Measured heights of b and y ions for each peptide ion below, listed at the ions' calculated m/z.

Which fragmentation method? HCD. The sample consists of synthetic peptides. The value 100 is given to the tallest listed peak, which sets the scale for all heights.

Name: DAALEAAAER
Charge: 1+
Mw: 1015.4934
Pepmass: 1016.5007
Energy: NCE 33
175.119 92% y1 | 187.071 14% b2 |
258.108 71% b3 | 304.162 9% y2 |
371.193 30% b4 | 375.199 11% y3 |
446.236 12% y4 | 500.235 41% b5 |
517.273 78% y5 | 571.272 33% b6 |
642.309 19% b7 | 646.315 6% y6 |
713.346 6% b8 | 759.400 3% y7 |
830.437 5% y8 | 842.389 2% b9 |
901.474 100% y9

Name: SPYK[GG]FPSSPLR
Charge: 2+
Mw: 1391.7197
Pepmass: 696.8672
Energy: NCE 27
175.119 7% y1 | 185.092 9% b2 |
348.155 7% b3 | 385.256 8% y3 |
472.288 4% y4 | 523.293 4% y8²⁺ |
553.269 6% b9²⁺ | 559.320 6% y5 |
590.293 38% b4 | 604.825 30% y9²⁺ |
653.351 29% y10²⁺ | 656.373 100% y6 |
737.362 41% b5 | 803.441 89% y7 |
921.446 3% b7 | 1008.479 4% b8 |
1045.579 26% y8 | 1208.642 18% y9 |
1218.615 3% b10

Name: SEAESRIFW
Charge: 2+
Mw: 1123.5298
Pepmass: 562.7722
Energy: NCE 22
205.097 47% y1 | 217.082 68% b2 |
288.119 17% b3 | 352.166 27% y2 |
387.193 3% b7²⁺ | 417.162 7% b4 |
454.735 10% y7²⁺ | 460.727 7% b8²⁺ |
465.250 2% y3 | 519.256 2% y8²⁺ |
621.351 4% y4 | 660.295 9% b6 |
708.383 26% y5 | 773.379 36% b7 |
837.425 31% y6 | 908.462 100% y7 |
920.447 67% b8

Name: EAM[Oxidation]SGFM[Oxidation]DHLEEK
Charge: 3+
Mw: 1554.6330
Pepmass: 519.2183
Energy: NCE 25
147.113 3% y1 | 201.087 3% b2 |
276.155 8% y2 | 328.174 1% y5²⁺ |
348.122 2% b3 | 385.688 1% y6²⁺ |
405.198 2% y3 | 459.205 8% y7²⁺ |
518.282 2% y4 | 532.740 12% y8²⁺ |
561.250 42% y9²⁺ | 604.766 100% y10²⁺ |
655.341 2% y5 | 678.284 17% y11²⁺ |
713.802 2% y12²⁺ | 770.368 2% y6 |
917.403 2% y7

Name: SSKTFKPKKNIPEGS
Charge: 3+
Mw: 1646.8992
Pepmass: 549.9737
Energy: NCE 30
106.050 29% y1 | 163.071 44% y2 |
175.071 17% b2 | 292.114 8% y3 |
303.166 12% b3 | 340.192 3% b6²⁺ |
388.719 3% b7²⁺ | 389.167 73% y4 |
404.214 13% b4 | 452.766 4% b8²⁺ |
485.272 31% y9²⁺ | 502.251 4% y5 |
516.814 3% b9²⁺ | 549.319 11% y10²⁺ |
551.282 12% b5 | 573.835 9% b10²⁺ |
622.854 15% y11²⁺ | 630.377 100% b11²⁺ |
673.377 67% y12²⁺ | 678.904 17% b12²⁺ |
737.425 47% y13²⁺ | 743.425 53% b13²⁺ |
771.936 24% b14²⁺ | 780.941 12% y14²⁺ |
872.484 3% y8 | 969.536 13% y9 |
1259.747 3% b11

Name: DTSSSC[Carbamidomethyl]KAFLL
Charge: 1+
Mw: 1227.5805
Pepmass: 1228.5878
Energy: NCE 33
217.082 9% b2 | 245.186 1% y2 |
304.114 5% b3 | 391.146 8% b4 |
478.178 7% b5 | 591.386 16% y5 |
638.209 14% b6 | 751.417 6% y6 |
766.304 15% b7 | 837.341 100% b8 |
838.449 3% y7 | 925.481 2% y8 |
984.409 42% b9 | 1097.493 18% b10 |
1113.561 3% y10